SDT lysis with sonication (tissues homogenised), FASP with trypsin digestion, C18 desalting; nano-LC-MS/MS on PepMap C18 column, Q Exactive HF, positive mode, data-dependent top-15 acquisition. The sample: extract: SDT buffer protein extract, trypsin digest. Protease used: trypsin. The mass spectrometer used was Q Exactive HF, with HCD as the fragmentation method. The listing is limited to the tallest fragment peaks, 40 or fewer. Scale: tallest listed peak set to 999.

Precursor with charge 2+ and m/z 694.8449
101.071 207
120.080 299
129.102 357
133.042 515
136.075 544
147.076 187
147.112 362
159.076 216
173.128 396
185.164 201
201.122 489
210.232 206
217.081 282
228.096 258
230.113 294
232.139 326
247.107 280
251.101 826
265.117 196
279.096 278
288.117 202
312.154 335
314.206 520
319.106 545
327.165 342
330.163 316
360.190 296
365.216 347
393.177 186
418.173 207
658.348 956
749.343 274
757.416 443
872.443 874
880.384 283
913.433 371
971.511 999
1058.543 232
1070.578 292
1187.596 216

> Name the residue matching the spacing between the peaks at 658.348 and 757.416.
For a gap of 99.068, the match is valine (V), with residue mass 99.068.

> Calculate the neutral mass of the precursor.
Multiplying (m/z − 1.00728) by 2 gives a neutral mass of 1387.675 Da.

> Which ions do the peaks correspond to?
232.139 [y2 +GR] | 658.348 [y6] | 757.416 [y7 +V] | 872.443 [y8 +D] | 971.511 [y9 +V] | 1070.578 [y10 +V] | 159.076 [b2 +TG] | 319.106 [b3 +C[+57.0215]] | 418.173 [b4 +V] | 312.154 [DVP internal] | 330.163 [TLD internal] | 133.042 [immonium C(cam)]

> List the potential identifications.
TGC[+57.0215]VVDVPTLDGR
ID confidence: 99%
Alternative assignments: n/a

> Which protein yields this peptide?
DnaJ homolog subfamily B member 13 (LOC116304531, A0A6P8IVH7, Actinia tenebrosa), residues 237 to 249.